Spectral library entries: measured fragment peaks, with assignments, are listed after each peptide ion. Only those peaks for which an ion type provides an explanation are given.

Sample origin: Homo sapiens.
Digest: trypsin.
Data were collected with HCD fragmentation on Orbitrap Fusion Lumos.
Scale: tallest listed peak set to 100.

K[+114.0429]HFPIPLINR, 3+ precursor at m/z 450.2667
120.080 37 Imm-F
175.119 18 y1
183.149 21 int. PI-CO
211.144 8 int. PI
306.695 23 y5²⁺
312.668 11 b4²⁺
380.204 13 b2
402.247 32 y3
515.332 27 y4
527.272 20 b3
595.352 11 y5-NH3
612.383 100 y5
624.329 8 b4
737.406 11 b5
P(correct): 0.99